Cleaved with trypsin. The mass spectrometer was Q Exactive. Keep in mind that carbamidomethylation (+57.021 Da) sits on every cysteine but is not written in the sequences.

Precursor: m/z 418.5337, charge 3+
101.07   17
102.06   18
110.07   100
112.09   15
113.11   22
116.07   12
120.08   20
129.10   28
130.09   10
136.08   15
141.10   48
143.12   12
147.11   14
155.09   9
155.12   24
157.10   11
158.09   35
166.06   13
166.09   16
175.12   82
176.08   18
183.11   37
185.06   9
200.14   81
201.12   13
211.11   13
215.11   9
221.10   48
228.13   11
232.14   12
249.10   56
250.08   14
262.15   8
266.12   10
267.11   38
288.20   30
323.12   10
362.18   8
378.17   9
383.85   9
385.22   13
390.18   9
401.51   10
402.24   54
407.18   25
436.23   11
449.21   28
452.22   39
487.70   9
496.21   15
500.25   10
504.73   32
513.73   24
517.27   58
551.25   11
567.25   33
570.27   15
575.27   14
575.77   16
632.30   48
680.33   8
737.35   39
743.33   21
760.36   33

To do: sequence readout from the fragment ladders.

Converting the precursor at m/z 418.5337 (3+) to neutral mass gives 1252.579 Da.

From the C-terminus, the y series, with water plus one proton (19.018) as its origin:
y1 175.12: +156.10 = R
y2 288.20: +113.08 = L/I
y3 402.24: +114.04 = N
y4 517.27: +115.03 = D
y5 632.30: +115.03 = possibly D
y6 760.36: +128.06 = Q
Step from the final y ion to the whole peptide (MH+): 493.23 = a stretch that the mass alone does not identify

The steps fix <493.23>Q<115.03>DNLR, where a mass stands for residues that they leave open. Each L may be isoleucine.

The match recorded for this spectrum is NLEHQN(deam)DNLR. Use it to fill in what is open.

NLEH weighs 493.228, for the gap of 493.23.
N(deam) weighs 115.027, for the gap of 115.03.
Calculated mass 1252.580 Da; observed 1252.579 Da.

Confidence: firm, 99%
Assignments: 101.07 immonium Q; 102.06 immonium E; 110.07 immonium H; 112.09 immonium R-NH3; 158.09 y1-NH3; 175.12 y1; 200.14 a2; 211.11 b2-NH3; 228.13 b2; 249.10 internal EH-H2O; 266.12 internal HQ; 267.11 internal EH; 288.20 y2; 385.22 y3-NH3; 402.24 y3; 449.21 y7^2; 500.25 y4-NH3; 504.73 y8-H2O^2; 513.73 y8^2; 517.27 y4; 570.27 y9^2; 632.30 y5; 743.33 y6-NH3; 760.36 y6